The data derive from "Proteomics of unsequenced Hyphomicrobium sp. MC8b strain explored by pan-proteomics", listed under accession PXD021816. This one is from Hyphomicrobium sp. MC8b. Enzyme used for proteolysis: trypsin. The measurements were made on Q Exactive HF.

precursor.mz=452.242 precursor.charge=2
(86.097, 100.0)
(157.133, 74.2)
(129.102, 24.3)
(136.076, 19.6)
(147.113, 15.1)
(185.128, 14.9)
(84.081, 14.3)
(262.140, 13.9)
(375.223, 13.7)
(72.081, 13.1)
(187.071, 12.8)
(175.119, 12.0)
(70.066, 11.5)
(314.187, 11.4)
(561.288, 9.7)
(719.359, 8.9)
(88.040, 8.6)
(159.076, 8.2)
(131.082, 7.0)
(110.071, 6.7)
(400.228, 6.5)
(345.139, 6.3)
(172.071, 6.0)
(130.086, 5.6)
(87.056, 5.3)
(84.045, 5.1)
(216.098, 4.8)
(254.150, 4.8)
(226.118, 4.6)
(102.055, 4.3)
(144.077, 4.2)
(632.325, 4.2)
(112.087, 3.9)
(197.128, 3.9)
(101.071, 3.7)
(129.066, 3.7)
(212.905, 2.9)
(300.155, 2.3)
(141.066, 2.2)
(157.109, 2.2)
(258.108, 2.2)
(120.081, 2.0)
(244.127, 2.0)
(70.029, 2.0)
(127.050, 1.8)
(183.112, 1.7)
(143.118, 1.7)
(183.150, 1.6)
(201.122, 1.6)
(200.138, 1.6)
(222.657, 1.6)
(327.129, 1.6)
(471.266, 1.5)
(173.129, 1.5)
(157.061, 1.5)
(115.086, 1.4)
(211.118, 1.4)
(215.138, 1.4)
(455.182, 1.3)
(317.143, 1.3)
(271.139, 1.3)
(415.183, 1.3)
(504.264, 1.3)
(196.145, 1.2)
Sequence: ALSAGELDK
Confidence: 0.99
Runners-up: none close
Molecular formula: C38H66N10O15
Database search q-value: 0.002
Order not fixed by the main ion series: A1-L2
Labelled peaks: 147.113: y1 +K, 262.140: y2 +D, 375.223: y3 +L, 504.264: y4 +E, 561.288: y5 +G, 632.325: y6 +A, 719.359: y7 +S, 185.128: b2 +AL, 129.102: y1-H2O, 130.086: y1-NH3, 244.127: y2-H2O, 254.150: b3-H2O, 157.133: a2, 101.071: AG-CO internal, 129.066: AG internal, 131.082: SA-CO internal, 141.066: SA-H2O internal, 159.076: SA internal, 173.129: LS-CO internal, 183.112: LS-H2O internal, 187.071: GE internal, 201.122: LS internal, 216.098: SAG internal, 258.108: AGE internal, 300.155: GEL internal, 345.139: SAGE internal, 415.183: GELD internal, 84.045: Imm-E-H2O, 84.081: Imm-K-NH3, 86.097: Imm-L/I, 88.040: Imm-D, 102.055: Imm-E